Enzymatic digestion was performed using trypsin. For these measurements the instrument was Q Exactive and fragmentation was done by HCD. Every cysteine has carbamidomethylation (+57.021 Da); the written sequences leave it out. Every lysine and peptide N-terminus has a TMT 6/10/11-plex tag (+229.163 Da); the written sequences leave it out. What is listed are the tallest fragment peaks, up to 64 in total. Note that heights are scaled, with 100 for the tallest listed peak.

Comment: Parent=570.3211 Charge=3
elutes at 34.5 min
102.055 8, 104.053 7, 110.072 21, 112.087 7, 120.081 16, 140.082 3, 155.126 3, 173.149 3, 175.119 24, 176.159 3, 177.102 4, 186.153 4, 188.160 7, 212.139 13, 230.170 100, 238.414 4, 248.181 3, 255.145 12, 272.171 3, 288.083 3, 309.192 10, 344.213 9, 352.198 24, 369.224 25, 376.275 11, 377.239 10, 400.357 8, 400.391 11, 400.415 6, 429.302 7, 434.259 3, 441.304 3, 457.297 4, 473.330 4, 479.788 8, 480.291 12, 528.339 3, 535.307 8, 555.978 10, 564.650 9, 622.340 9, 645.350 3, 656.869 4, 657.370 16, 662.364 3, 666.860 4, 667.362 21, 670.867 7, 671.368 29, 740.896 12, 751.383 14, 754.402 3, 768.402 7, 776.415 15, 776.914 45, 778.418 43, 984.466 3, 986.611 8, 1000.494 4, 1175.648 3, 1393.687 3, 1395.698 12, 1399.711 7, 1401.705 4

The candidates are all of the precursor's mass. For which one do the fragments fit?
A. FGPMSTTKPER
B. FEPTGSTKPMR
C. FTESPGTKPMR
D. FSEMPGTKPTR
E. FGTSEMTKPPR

Candidate E. b and y ions matched to peaks: 5 for A, 3 for B, 3 for C, 3 for D and 11 for E.

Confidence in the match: near certain, 99%
Explained peaks: 102.055 E immonium, 104.053 M immonium, 112.087 R-17 immonium, 120.081 F immonium, 175.119 y1, 230.170 cleaved tag, 255.145 y2-17, 272.171 y2, 352.198 y3-17, 369.224 y3, 377.239 b1, 434.259 b2, 479.788 y6(2+), 535.307 b3, 564.650 p-17(3+), 622.340 b4, 666.860 y10(2+), 670.867 b8(2+), 751.383 b5